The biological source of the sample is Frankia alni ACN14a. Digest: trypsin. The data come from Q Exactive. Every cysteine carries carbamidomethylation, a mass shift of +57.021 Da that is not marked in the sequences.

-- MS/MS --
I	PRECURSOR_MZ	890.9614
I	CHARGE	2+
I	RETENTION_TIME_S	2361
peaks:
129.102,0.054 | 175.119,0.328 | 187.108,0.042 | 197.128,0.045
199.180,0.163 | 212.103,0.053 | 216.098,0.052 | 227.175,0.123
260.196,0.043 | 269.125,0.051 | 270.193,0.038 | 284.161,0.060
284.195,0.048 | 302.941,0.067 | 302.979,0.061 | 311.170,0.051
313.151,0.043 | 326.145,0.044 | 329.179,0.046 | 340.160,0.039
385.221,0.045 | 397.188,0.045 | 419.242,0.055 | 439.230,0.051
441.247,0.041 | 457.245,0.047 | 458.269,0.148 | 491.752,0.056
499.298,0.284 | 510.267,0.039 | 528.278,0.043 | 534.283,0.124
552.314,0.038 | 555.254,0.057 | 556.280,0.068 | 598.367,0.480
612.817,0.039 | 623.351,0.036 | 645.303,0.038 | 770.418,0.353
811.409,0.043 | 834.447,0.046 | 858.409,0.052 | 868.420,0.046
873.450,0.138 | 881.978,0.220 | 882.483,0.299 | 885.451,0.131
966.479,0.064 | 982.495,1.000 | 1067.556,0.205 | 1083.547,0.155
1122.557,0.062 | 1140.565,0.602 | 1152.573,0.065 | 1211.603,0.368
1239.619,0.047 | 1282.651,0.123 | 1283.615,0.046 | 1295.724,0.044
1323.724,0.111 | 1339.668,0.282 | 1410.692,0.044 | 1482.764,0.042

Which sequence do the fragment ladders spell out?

In neutral form, the 2+ precursor at m/z 890.9614 has a mass of 1779.908 Da.

In the y series, reading runs from the C-terminus and begins at water plus a proton (19.018):
y1 175.119: +156.101 = R
y(n) 499.298: +324.179 = an unread stretch
y(n) 598.367: +99.069 = V
y(n) 770.418: +172.051 = a gap that may be D + G (this step gives no order)
y(n) 885.451: +115.033 = D
y(n) 982.495: +97.044 = P
y(n) 1083.547: +101.052 = T
y(n) 1140.565: +57.018 = G
y(n) 1211.603: +71.038 = A
y(n) 1339.668: +128.065 = a gap that may be Q, or A + G (this step gives no order)
y(n) 1410.692: +71.024 = A
Gap between the last y ion and the whole peptide (MH+): 370.22 = an unread stretch

b ions in order from the N-terminus, measured from a proton (1.007):
b2 227.175: +226.168 = tentatively L/I + L/I
b3 284.195: +57.020 = G

b 284.195 plus y 1410.692 differs from the neutral mass plus two protons by 87.04 = S

Together the steps give <226.168>GSA<128.065>AGTPD<172.051>V<324.179>R, with each open stretch written as its mass.

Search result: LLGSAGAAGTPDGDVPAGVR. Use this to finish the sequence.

The gap of 226.168 is LL, calculated 226.168.
The gap of 128.065 is GA, calculated 128.059.
The gap of 172.051 is GD, calculated 172.048.
The gap of 324.179 is PAGV, calculated 324.180.
Calculated mass 1779.912 Da; observed 1779.908 Da.

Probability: 99%
Fragment assignments: y1 (175.119); int(VP) (197.128); a2 (199.180); int(GSA) (216.098); b2 (227.175); b3 (284.195); int(LGSA) (329.179); y4-17 (385.221); y10^2 (491.752); y5 (499.298); b7-18 (552.314); y6 (598.367); b8-18 (623.351); y8 (770.418); y9-17 (868.420); y9 (885.451); y10 (982.495); y11 (1083.547); y12-18 (1122.557); y12 (1140.565); y13 (1211.603); y15 (1339.668); y16 (1410.692)